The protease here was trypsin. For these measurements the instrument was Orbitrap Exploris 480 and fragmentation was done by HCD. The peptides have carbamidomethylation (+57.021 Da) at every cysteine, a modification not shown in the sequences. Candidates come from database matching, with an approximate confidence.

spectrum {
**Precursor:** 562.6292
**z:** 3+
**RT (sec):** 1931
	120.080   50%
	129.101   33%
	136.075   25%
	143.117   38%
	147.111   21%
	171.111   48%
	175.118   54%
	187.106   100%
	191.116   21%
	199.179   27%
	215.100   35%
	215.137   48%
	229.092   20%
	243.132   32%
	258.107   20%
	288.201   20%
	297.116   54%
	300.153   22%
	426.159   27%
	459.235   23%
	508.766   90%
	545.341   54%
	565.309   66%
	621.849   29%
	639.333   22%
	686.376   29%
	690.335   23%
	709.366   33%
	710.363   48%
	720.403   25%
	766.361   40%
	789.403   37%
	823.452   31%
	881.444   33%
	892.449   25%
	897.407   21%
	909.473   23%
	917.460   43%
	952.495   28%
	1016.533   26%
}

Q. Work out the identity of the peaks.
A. 175.118 = y1 | 297.116 = b3-H2O | 426.159 = b4-H2O | 459.235 = y7^2 | 508.766 = y8^2 | 565.309 = y9^2 | 621.849 = y10^2 | 686.376 = y11^2 | 690.335 = y5 | 789.403 = y6 | 917.460 = y7 | 1016.533 = y8

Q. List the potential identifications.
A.
* EGQELIVQVEKEER, confident

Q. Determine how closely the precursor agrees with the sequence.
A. The expected m/z is 562.6283, making the error +1.5 ppm.

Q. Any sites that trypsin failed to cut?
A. Cleavage did not occur after K11; the total is 1.

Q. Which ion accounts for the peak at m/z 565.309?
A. Peak at m/z 565.309, assigned y9^2: the last 9 residues (IVQVEKEER), charge 2+.

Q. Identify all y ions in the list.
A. y1, y5, y6, y7, y8, y9, y10 and y11.